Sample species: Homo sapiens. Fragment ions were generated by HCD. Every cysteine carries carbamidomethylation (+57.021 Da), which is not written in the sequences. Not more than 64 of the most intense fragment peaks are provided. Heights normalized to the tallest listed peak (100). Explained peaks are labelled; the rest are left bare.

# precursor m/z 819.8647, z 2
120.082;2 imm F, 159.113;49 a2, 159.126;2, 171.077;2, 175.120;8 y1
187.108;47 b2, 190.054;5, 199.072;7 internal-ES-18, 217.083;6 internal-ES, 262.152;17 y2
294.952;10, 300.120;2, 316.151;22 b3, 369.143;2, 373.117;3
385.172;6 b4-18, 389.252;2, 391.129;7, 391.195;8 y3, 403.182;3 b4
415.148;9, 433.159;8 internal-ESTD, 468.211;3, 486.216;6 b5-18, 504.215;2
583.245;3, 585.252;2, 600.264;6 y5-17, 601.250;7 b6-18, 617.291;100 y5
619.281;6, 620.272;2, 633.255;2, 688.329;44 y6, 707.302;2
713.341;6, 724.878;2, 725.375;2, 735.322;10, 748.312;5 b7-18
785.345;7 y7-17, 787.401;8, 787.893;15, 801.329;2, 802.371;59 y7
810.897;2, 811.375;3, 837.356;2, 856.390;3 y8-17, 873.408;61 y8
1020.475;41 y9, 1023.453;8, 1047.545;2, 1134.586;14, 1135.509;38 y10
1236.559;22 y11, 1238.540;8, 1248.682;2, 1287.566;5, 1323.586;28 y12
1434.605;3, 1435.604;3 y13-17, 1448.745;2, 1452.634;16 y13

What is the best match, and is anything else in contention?
SVESTDFANAPEESR
ID confidence: firm, 99%

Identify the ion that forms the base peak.
The ion y5 gives the peak at m/z 617.291; it corresponds to the last 5 residues (PEESR), charge 1+.

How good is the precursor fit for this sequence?
Since the calculated m/z is 819.8657, the error works out to -1.3 ppm.